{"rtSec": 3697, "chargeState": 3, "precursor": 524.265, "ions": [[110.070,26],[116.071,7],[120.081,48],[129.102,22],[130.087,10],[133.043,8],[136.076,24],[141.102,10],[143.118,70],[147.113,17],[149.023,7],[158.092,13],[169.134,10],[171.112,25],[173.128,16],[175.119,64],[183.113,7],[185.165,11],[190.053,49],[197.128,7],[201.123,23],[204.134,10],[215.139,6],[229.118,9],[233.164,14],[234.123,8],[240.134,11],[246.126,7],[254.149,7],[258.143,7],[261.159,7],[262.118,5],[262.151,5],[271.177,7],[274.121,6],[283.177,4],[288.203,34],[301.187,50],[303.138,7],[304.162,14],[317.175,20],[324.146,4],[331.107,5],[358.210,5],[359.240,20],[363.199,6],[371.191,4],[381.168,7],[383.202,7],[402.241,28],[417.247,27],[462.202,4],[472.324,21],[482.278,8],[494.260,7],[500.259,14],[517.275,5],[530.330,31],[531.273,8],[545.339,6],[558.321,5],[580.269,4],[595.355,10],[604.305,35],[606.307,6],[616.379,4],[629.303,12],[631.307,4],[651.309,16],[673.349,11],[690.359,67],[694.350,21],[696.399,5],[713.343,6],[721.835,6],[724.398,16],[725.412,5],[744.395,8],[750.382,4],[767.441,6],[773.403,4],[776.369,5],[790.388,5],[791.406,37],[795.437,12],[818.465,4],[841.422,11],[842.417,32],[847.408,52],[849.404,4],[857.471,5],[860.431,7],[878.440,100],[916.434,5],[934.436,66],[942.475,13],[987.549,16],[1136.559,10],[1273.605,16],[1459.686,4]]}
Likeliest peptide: RPEVLEAFEHTSR
How sure: probable
Runners-up: none found
Mods: none
Monoisotopic mass: 1569.7900 Da
Intensity explained: 19%
From protein: Coatomer subunit beta (A0A3Q0KKR9)
Position in protein: 676-688
Neutral mass: 1569.773 Da
Residues the ladder does not order: R1-E3
Labelled peaks:
175.119	y1
262.151	y2
363.199	y3
500.259	y4
629.303	y5
776.369	y6
847.408	y7
383.202	b3
482.278	b4
595.355	b5
724.398	b6
795.437	b7
158.092	y1-NH3
767.441	a7
110.070	imm H
120.081	imm F
Probably mixed in: GLSTC(cam)LIER [z=2] - b2 171.112, b3 258.143, y2 304.162, y3 417.247, y4 530.330, y5 690.359, y6 791.406, y7 878.440

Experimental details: The sample is from Schistosoma mansoni. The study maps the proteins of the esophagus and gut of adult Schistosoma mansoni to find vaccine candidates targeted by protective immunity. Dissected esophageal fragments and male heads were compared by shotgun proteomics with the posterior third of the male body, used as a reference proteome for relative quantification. Conditions of this sample: material: male head; time: adult, 45 days after mouse infection; sex: male. Peptides were generated by digestion with trypsin.